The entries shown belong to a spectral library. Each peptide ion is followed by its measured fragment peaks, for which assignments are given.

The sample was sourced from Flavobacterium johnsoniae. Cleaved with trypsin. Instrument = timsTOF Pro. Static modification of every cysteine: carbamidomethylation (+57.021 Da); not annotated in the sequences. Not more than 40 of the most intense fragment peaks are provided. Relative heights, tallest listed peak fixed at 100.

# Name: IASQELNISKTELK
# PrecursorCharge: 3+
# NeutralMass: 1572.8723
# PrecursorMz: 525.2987
m/z 221.090 I 28
m/z 252.099 I 37
m/z 293.150 I 37
m/z 293.199 I 30
m/z 345.138 I 62
m/z 345.147 I 27
m/z 373.121 I 40
m/z 472.296 I 24
m/z 493.240 I 35
m/z 511.228 I 42
m/z 513.300 I 29
m/z 559.308 I 44
m/z 588.342 I 27
m/z 609.321 I 24
m/z 642.220 I 23
m/z 643.850 I 41
m/z 648.842 I 47 label b12-H2O²⁺
m/z 655.275 I 24
m/z 656.350 I 28
m/z 685.357 I 30
m/z 686.863 I 31 label y12-NH3²⁺
m/z 687.378 I 53
m/z 695.385 I 46 label y12²⁺
m/z 696.385 I 82
m/z 696.901 I 41
m/z 705.413 I 31 label y6
m/z 705.880 I 46 label b13-NH3²⁺
m/z 723.886 I 42
m/z 730.904 I 100 label y13²⁺
m/z 758.436 I 52
m/z 769.435 I 33
m/z 788.434 I 31
m/z 818.496 I 35 label y7
m/z 915.516 I 26 label y8-NH3
m/z 932.557 I 30 label y8
m/z 992.433 I 34
m/z 1045.622 I 38 label y9
m/z 1048.621 I 38
m/z 1174.678 I 30 label y10
m/z 1334.752 I 26
Conf.: 99%